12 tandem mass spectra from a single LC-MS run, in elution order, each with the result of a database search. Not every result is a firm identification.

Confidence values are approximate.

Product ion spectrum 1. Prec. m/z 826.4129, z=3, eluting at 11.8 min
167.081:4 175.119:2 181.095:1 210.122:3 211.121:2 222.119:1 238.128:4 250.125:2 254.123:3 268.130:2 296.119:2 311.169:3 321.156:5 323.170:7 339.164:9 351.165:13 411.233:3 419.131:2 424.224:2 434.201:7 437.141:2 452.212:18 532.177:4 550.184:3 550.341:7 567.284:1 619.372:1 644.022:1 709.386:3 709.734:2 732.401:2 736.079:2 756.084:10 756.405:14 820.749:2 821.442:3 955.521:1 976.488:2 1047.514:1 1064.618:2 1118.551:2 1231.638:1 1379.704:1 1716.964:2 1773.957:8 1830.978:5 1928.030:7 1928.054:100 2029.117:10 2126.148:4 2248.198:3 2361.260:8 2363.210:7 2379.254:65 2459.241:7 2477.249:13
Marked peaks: 167.08 = b2-H2O | 175.12 = y1 | 351.17 = b4-H3PO4 | 411.23 = y6^2+ | 437.14 = internal AS[Phospho]PT | 452.21 = b5-H3PO4 | 532.18 = b5-H2O | 550.18 = b5 | 550.34 = y4 | 709.39 = y22^3+ | 820.75 = precursor-NH3^3+ | 821.44 = y16-H2O^2+ | 955.52 = y20-H2O^2+ | 976.49 = y8-NH3 | 1047.51 = y9-NH3 | 1118.55 = y10-NH3 | 1231.64 = y11-NH3 | 1716.96 = y17 | 1773.96 = y18 | 1830.98 = y19 | 1928.03 = y20 | 2029.12 = y21 | 2126.15 = y22
Peptide: [Acetyl]-AAS[Phospho]PTPGGGGIGAILAAGDRDYLVR
Estimated confidence: 85%
Could also be: [Acetyl]-AASPT[Phospho]PGGGGIGAILAAGDRDYLVR (5%)

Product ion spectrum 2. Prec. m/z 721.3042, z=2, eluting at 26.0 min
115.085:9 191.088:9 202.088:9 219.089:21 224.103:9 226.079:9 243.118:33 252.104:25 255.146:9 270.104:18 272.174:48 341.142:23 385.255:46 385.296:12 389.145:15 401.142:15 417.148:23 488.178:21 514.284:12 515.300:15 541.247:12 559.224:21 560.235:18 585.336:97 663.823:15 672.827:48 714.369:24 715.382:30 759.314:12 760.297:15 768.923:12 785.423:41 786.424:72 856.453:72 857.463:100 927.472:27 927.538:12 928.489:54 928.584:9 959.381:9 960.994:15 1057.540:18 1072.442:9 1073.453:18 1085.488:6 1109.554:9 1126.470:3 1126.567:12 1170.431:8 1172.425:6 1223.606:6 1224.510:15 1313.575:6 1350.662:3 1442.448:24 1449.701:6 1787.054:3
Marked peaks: 191.09 = a2 | 255.15 = y2-NH3 | 272.17 = y2 | 385.26 = y3 | 417.15 = b4-H3PO4 | 488.18 = b5-H3PO4 | 559.22 = b6-H3PO4 | 585.34 = y5 | 714.37 = y6 | 785.42 = y7 | 856.45 = y8 | 927.47 = y9 | 959.38 = b10-H3PO4 | 1072.44 = b11-H3PO4 | 1170.43 = b11
Peptide: SMS[Phospho]EAAAEAELPR
Estimated confidence: 50%
Could also be: S[Phospho]MSEAAAEAELPR (45%)

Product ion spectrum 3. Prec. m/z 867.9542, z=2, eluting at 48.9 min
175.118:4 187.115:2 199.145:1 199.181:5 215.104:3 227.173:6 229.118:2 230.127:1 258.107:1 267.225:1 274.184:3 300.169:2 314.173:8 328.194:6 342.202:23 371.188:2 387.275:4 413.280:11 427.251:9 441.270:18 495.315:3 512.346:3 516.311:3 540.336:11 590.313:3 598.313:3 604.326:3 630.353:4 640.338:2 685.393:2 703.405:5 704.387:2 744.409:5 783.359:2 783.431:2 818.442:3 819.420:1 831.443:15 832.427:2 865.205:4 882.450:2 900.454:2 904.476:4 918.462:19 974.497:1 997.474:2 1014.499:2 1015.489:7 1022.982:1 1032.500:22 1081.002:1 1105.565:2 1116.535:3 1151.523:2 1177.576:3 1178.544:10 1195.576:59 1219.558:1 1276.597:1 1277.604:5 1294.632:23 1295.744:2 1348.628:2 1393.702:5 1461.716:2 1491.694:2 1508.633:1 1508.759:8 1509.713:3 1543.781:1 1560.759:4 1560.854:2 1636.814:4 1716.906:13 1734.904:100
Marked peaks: 175.12 = y1 | 199.15 = internal VV | 199.18 = a2 | 215.10 = internal DV | 227.17 = b2 | 229.12 = internal LD | 274.18 = y2 | 314.17 = internal DVV | 342.20 = b3 | 387.28 = y3 | 427.25 = internal LDVV | 441.27 = b4 | 512.35 = a5 | 516.31 = y4 | 540.34 = b5 | 630.35 = y5 | 685.39 = b6-H2O | 703.41 = b6 | 744.41 = y6 | 831.44 = y7 | 900.45 = y8-H2O | 904.48 = b8 | 918.46 = y8 | 974.50 = b9-NH3 | 1014.50 = y9-H2O | 1015.49 = y9-NH3 | 1032.50 = y9 | 1105.57 = b10 | 1177.58 = y10-H2O | 1178.54 = y10-NH3 | 1195.58 = y10 | 1277.60 = y11-NH3 | 1294.63 = y11 | 1348.63 = b12 | 1393.70 = y12 | 1461.72 = b13 | 1491.69 = y13-NH3 | 1508.76 = y13 | 1543.78 = b14-NH3 | 1560.76 = b14 | 1734.90 = precursor
Peptide: LLDVVYNSSNNELVR
Estimated confidence: 99%

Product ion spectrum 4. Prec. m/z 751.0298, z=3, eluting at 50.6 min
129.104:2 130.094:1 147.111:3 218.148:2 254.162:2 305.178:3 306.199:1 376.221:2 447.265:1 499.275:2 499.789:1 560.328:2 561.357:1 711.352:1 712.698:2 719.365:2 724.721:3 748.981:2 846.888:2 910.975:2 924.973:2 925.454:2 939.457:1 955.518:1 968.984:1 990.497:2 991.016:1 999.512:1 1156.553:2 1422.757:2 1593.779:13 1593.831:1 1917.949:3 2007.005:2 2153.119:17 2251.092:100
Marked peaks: 129.10 = y1-H2O | 147.11 = y1 | 218.15 = y2 | 254.16 = b2 | 305.18 = y3 | 376.22 = y4 | 447.27 = y5 | 499.28 = b8^2+ | 711.35 = b14-H3PO4^2+ | 924.97 = b19-H3PO4^2+ | 990.50 = y12 | 1156.55 = y14-H3PO4 | 1593.78 = b16-H3PO4 | 2007.01 = b21-H3PO4
Peptide: RPPPQQHRPS[Phospho]GGGSGDLAASAK
Estimated confidence: 70%
Could also be: RPPPQQHRPSGGGS[Phospho]GDLAASAK (20%)

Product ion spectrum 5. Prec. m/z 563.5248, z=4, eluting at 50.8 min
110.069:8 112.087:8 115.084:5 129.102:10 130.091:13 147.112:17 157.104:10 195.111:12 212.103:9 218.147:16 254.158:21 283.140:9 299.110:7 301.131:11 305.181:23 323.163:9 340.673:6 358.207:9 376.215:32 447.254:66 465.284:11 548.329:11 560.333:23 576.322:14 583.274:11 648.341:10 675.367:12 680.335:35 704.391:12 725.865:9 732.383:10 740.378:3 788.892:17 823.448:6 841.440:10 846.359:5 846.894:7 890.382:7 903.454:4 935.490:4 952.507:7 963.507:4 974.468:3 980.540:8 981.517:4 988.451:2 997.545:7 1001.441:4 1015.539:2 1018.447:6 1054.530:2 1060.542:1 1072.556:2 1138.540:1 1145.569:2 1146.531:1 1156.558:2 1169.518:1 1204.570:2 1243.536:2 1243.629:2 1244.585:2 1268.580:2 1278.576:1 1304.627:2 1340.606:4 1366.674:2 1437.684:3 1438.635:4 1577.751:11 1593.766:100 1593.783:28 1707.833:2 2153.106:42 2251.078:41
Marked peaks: 110.07 = imm(H) | 112.09 = imm(R-NH3) | 129.10 = y1-H2O | 147.11 = y1 | 195.11 = internal PP | 218.15 = y2 | 254.16 = b2 | 305.18 = y3 | 358.21 = y4-H2O | 376.22 = y4 | 447.25 = y5 | 548.33 = a5 | 560.33 = y6 | 576.32 = b5 | 648.34 = b12^2+ | 675.37 = y7 | 704.39 = b6 | 732.38 = y8 | 823.45 = b7-H2O | 841.44 = b7 | 846.36 = b16^2+ | 997.55 = b8 | 1156.56 = y14-H3PO4 | 1577.75 = y17-H3PO4 | 1593.77 = b16-H3PO4
Peptide: RPPPQQHRPSGGGS[Phospho]GDLAASAK
Estimated confidence: 80%
Could also be: RPPPQQHRPS[Phospho]GGGSGDLAASAK (20%)

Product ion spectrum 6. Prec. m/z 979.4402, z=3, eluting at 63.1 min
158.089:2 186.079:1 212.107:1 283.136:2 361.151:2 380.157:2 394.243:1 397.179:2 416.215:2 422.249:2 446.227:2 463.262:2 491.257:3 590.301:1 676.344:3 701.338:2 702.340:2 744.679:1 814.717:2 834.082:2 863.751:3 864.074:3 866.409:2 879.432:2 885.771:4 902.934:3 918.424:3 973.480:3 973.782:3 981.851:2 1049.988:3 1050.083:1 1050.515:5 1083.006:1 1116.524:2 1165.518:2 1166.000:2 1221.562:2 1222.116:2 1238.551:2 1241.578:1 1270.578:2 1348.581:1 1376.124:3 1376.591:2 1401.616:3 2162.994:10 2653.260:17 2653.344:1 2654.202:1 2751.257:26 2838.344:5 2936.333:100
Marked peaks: 158.09 = a2 | 283.14 = b3 | 380.16 = b5-NH3 | 397.18 = b5 | 590.30 = b7-NH3 | 676.34 = b8-H3PO4 | 701.34 = y7 | 902.93 = y18^2+ | 973.78 = precursor-NH3^3+ | 1116.52 = y23-H3PO4^2+ | 1165.52 = y23^2+ | 1221.56 = y25-H3PO4^2+ | 1270.58 = y25^2+ | 1348.58 = y14 | 1376.12 = y28^2+ | 2162.99 = y22 | 2653.26 = y28-H3PO4 | 2654.20 = y27 | 2751.26 = y28 | 2936.33 = precursor
Peptide: NAPGGPLS[Phospho]PGGFSVNRPGTGGMM[Oxidation]PGM[Oxidation]PGAR
Estimated confidence: 45%
Could also be: NAPGGPLS[Phospho]PGGFSVNRPGTGGM[Oxidation]MPGM[Oxidation]PGAR (40%)

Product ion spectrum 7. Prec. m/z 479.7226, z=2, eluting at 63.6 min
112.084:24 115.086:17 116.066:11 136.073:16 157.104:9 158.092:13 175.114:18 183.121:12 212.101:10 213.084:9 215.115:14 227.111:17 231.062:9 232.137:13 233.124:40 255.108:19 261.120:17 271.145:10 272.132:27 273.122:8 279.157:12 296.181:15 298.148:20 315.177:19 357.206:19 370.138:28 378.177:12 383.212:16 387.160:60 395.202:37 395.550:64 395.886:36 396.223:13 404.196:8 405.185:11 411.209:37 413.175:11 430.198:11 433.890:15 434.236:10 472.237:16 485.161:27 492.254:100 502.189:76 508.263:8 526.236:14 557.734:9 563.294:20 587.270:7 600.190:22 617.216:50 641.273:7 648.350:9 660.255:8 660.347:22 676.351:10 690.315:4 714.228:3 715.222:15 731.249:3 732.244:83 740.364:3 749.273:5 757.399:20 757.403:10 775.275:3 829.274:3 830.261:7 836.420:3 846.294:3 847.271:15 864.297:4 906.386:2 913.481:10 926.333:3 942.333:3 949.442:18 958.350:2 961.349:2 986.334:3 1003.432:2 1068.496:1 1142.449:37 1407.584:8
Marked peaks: none made
Peptide: unidentified

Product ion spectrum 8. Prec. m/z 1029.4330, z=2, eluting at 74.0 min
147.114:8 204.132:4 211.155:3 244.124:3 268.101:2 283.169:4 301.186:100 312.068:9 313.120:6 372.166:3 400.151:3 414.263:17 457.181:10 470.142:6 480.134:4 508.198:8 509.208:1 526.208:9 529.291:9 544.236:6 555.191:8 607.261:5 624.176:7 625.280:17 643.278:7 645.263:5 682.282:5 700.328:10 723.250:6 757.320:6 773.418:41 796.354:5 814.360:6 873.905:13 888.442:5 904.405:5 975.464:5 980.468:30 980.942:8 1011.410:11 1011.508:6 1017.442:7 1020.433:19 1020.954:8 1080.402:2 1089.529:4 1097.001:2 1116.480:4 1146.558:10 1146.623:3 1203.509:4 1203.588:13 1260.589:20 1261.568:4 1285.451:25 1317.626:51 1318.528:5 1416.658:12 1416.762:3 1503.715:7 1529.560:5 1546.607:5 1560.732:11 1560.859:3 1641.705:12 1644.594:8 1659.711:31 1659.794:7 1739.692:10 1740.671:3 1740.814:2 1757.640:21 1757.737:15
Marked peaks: 147.11 = y1 | 204.13 = y2 | 301.19 = y3 | 414.26 = y4 | 457.18 = b5-H3PO4 | 480.13 = b4-H2O | 529.29 = y5 | 624.18 = b6-H2O | 643.28 = b7-H3PO4 | 700.33 = y16-NH3^2+ | 723.25 = b7-H2O | 757.32 = b9-H3PO4 | 773.42 = y7 | 814.36 = b10-H3PO4 | 873.91 = y19^2+ | 888.44 = y8 | 975.46 = y9 | 1020.43 = precursor-H2O^2+ | 1089.53 = y11 | 1146.56 = y12 | 1203.59 = y13 | 1260.59 = y14 | 1285.45 = b15 | 1317.63 = y15 | 1416.66 = y16 | 1503.72 = y17 | 1529.56 = b17 | 1546.61 = b18-H3PO4 | 1560.73 = y18 | 1644.59 = b18 | 1659.71 = b19-H3PO4 | 1739.69 = b19-H2O
Peptide: S[Phospho]GSWGSVGGGGGGSDPFDIPGK
Estimated confidence: 60%
Could also be: SGS[Phospho]WGSVGGGGGGSDPFDIPGK (35%)

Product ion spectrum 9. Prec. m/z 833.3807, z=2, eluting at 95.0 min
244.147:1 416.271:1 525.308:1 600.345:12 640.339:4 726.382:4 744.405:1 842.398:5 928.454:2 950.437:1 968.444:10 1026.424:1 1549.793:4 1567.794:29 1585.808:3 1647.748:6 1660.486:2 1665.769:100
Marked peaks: 525.31 = b5 | 600.35 = y5 | 640.34 = b6 | 726.38 = y7-H3PO4 | 842.40 = b8 | 928.45 = y9-H3PO4 | 968.44 = b10-H3PO4 | 1026.42 = y9
Peptide: RSPLADSDGS[Phospho]PSLQR
Estimated confidence: 85%

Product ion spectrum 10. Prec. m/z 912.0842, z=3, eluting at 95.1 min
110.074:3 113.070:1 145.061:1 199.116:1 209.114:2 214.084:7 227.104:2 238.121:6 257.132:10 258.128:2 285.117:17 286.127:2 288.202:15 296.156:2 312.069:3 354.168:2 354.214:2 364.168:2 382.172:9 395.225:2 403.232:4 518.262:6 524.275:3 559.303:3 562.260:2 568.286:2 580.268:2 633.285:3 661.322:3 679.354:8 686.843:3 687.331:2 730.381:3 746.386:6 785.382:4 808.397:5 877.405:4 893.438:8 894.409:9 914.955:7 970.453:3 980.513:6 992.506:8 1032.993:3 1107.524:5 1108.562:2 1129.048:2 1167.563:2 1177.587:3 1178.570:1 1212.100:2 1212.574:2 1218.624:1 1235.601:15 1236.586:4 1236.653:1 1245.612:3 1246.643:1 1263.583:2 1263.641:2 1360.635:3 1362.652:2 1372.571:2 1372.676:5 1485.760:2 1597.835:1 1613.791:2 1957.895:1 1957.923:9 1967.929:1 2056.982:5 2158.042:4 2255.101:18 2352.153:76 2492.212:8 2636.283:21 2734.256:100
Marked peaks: 110.07 = imm(H) | 145.06 = b2 | 214.08 = b3-H3PO4 | 285.12 = b4-H3PO4 | 288.20 = y2 | 382.17 = b5-H3PO4 | 403.23 = y3 | 518.26 = y4 | 524.28 = internal PPTVE | 580.27 = b7-H3PO4 | 633.29 = y5 | 679.35 = b8-H3PO4 | 808.40 = b9-H3PO4 | 893.44 = y7 | 914.96 = y18^2+ | 970.45 = y19-H2O^2+ | 992.51 = y8 | 1107.52 = y9 | 1167.56 = y23-H2O^2+ | 1178.57 = y10 | 1212.10 = y24^2+ | 1235.60 = y11 | 1485.76 = y13 | 1613.79 = y15 | 1957.92 = y19 | 2056.98 = y20 | 2158.04 = y21 | 2255.10 = y22 | 2352.15 = y23 | 2492.21 = y25-H3PO4 | 2734.26 = precursor
Peptide: SGS[Phospho]APPTVEGSAGALHGADVFLDDDLR
Estimated confidence: 65%
Could also be: S[Phospho]GSAPPTVEGSAGALHGADVFLDDDLR (30%)

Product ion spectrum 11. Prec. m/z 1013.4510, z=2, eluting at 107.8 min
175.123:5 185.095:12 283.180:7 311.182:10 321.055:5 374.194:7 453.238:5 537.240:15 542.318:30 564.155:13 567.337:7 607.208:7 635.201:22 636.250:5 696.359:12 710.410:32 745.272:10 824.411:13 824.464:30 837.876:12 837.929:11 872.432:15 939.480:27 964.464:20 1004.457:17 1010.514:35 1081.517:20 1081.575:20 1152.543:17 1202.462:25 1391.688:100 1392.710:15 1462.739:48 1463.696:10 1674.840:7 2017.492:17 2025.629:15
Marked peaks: 175.12 = y1 | 185.10 = b2 | 537.24 = b6-H3PO4 | 635.20 = b6 | 696.36 = y16^2+ | 710.41 = y8 | 837.93 = y19^2+ | 872.43 = y20-H3PO4^2+ | 939.48 = y10 | 964.46 = precursor-H3PO4^2+ | 1004.46 = precursor-H2O^2+ | 1010.51 = y11 | 1081.52 = y12 | 1202.46 = b13 | 1391.69 = y16 | 1462.74 = y17 | 1674.84 = y19
Peptide: SPS[Phospho]PDAPAAAAADNPAPAAAGR
Estimated confidence: 85%

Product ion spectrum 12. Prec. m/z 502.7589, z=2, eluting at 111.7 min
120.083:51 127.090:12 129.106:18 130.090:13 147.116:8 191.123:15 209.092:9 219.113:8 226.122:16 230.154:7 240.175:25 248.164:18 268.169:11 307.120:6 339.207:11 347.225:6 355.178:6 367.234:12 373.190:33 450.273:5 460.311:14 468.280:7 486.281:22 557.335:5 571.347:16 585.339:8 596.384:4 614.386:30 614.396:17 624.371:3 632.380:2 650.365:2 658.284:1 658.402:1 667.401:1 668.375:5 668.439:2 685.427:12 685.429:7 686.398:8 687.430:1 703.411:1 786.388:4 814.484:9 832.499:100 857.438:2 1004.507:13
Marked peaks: none made
Peptide: no reliable match

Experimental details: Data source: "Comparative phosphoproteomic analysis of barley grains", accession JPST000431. Recorded for this sample: organism: Hordeum vulgare; material: seed embryo; extract: phosphopeptide enrichment (HAMMOC). The peptides come from proteins digested with trypsin. Recorded on TripleTOF 5600.